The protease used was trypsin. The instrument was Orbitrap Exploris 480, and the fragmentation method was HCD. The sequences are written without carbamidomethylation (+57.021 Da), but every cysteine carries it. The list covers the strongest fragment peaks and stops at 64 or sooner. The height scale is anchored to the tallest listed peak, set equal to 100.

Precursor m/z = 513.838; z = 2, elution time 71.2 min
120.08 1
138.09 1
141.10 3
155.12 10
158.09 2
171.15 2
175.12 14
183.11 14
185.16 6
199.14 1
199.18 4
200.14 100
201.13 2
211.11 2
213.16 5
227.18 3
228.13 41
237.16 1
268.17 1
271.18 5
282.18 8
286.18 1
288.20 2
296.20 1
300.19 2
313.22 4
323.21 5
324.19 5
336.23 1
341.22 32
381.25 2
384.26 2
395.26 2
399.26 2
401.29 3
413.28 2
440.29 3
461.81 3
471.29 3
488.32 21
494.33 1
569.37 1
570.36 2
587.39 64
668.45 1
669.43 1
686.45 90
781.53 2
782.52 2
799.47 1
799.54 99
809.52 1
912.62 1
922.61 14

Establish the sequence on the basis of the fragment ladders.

Precursor m/z = 513.838, charge = 2+, neutral mass = 1025.661 Da.

The y series goes from the C-terminus, and its starting value is water plus a proton (19.018):
y1 175.12: +156.10 = R
y2 288.20: +113.08 = L/I
y3 401.29: +113.09 = L/I
y4 488.32: +87.03 = S
y5 587.39: +99.07 = V
y6 686.45: +99.06 = V
y7 799.54: +113.09 = L/I
y8 912.62: +113.08 = L/I
What is left from the last y ion to MH+: 114.05 = N

b ions: N-terminus first, starting mass one proton (1.007):
b2 228.13: +227.12 = maybe A + R, or L/I + N, or Q + V; order not shown
b3 341.22: +113.09 = L/I
b4 440.29: +99.07 = V

Answer: the peptide is NLLVVSLLR, with calculated mass 1025.660 Da. Note that the steps do not separate L from I.

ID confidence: 99%
Identified fragments: y(1)-NH3 = 158.09, int VV-CO = 171.15, y(1) = 175.12, int SL-H2O = 183.11, int LV-CO = 185.16, int VV = 199.14, int LL-CO = 199.18, a(2) = 200.14, int SL = 201.13, b(2)-NH3 = 211.11, int LV = 213.16, int LL = 227.18, b(2) = 228.13, int VVS-H2O = 268.17, y(2)-NH3 = 271.18, int VSL-H2O = 282.18, int VVS = 286.18, y(2) = 288.20, int VSL = 300.19, a(3) = 313.22, b(3)-H2O = 323.21, b(3)-NH3 = 324.19, b(3) = 341.22, y(3)-NH3 = 384.26, int LVVS = 399.26, y(3) = 401.29, int VSLL = 413.28, b(4) = 440.29, y(4)-NH3 = 471.29, y(4) = 488.32, y(5)-H2O = 569.37, y(5)-NH3 = 570.36, y(5) = 587.39, y(6)-H2O = 668.45, y(6)-NH3 = 669.43, y(6) = 686.45, y(7)-H2O = 781.53, y(7)-NH3 = 782.52, y(7) = 799.54, y(8) = 912.62